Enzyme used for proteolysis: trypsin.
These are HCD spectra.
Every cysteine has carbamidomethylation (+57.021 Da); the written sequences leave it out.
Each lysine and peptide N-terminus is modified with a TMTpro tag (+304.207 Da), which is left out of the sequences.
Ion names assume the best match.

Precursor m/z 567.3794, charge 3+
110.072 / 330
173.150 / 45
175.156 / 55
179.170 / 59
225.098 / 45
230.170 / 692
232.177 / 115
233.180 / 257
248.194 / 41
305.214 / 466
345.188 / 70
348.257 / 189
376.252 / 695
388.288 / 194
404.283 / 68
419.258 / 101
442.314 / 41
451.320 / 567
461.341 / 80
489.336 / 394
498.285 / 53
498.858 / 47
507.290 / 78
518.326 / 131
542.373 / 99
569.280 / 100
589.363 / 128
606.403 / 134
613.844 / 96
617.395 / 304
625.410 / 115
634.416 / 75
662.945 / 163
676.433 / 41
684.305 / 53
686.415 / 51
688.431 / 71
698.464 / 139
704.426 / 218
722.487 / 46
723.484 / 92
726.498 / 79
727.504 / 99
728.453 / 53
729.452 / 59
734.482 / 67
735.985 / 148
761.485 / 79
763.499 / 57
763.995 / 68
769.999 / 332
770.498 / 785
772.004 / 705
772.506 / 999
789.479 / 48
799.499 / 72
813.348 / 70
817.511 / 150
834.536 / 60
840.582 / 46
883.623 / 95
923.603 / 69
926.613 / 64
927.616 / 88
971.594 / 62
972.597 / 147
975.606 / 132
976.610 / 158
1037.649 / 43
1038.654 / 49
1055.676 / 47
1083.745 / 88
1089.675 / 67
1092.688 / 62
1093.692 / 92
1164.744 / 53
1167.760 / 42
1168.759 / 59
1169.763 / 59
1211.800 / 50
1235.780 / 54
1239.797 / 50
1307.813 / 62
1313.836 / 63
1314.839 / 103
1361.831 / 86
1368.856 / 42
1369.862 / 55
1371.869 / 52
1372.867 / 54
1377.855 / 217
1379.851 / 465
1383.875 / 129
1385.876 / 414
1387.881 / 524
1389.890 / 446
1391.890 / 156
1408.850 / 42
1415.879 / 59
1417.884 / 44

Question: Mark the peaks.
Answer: 305.214 (whole tag); 348.257 (a1); 376.252 (b1); 442.314 (y2^2); 451.320 (y1); 461.341 (a2); 489.336 (b2); 498.858 (y3^2); 542.373 (y4^2); 606.403 (y5^2); 617.395 (b3); 625.410 (b6^2); 662.945 (y6^2); 676.433 (a4); 686.415 (b4-H2O); 704.426 (b4); 761.485 (internal-QSLK); 799.499 (b5-H2O); 817.511 (b5); 883.623 (y2); 1083.745 (y4); 1211.800 (y5)

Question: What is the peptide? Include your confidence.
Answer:
1. AIQSLKK [near certain, 99%]

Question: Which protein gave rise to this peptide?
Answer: ATP synthase subunit g 2, mitochondrial (ATP5MGL, Q7Z4Y8, Homo sapiens), residues 49 to 55; it is shared, with other genes numbering 1.